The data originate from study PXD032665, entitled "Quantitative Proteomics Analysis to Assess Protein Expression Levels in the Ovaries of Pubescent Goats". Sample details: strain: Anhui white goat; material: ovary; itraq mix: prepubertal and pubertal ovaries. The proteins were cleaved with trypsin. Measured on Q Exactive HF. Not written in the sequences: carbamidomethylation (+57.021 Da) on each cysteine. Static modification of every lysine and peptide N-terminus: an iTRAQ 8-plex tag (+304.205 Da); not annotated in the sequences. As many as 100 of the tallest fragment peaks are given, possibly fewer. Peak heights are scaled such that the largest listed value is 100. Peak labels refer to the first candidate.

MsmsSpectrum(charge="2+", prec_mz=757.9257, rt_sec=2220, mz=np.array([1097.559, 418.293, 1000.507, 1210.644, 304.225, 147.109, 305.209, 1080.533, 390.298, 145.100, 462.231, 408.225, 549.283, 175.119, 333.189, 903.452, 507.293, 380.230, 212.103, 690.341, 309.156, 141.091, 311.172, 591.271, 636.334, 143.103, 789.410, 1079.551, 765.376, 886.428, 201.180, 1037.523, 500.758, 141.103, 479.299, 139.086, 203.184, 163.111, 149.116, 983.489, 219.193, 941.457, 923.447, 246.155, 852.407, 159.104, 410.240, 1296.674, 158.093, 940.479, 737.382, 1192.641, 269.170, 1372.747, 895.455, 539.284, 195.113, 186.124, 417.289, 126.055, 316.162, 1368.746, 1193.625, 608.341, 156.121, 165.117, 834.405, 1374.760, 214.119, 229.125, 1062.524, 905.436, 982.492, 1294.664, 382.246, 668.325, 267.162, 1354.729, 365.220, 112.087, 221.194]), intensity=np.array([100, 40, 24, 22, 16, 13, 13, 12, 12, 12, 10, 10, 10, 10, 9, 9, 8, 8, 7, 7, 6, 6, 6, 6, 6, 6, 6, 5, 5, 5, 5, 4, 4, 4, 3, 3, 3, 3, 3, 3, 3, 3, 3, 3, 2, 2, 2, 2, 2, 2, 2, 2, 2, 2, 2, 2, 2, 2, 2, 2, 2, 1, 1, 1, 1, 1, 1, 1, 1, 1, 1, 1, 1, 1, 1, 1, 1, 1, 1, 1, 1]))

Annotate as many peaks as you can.
175.119 is y1; 246.155 is y2; 333.189 is y3; 462.231 is y4; 591.271 is y5; 690.341 is y6; 789.410 is y7; 903.452 is y8; 1000.507 is y9; 500.758 is y9 2+; 1097.559 is y10; 549.283 is y10 2+; 418.293 is b1; 158.093 is y1-NH3; 316.162 is y3-NH3; 886.428 is y8-NH3; 982.492 is y9-H2O; 1079.551 is y10-H2O; 1080.533 is y10-NH3; 390.298 is a1; 186.124 is internal NV-CO; 195.113 is internal PP; 212.103 is internal PN; 214.119 is internal NV; 309.156 is internal PPN; 311.172 is internal PNV; 408.225 is internal PPNV; 410.240 is internal PNVV; 507.293 is internal PPNVV; 539.284 is internal PNVVE; 636.334 is internal PPNVVE; 668.325 is internal PNVVEE; 112.087 is immonium R-NH3

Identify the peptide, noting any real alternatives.
LPPNVVEESAR
P(correct): 99%
Other contenders: none in contention

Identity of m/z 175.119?
m/z 175.119: y1, the last residue (R), charge 1+.

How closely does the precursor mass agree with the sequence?
The m/z should be 757.9276 in theory, so the error is -2.5 ppm.

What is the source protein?
Alpha-2-macroglobulin (A2M, Q7SIH1, Bos taurus), residues 972 to 982 (not unique: other genes encoding it, 1).

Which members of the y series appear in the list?
y1, y2, y3, y4, y5, y6, y7, y8, y9 and y10.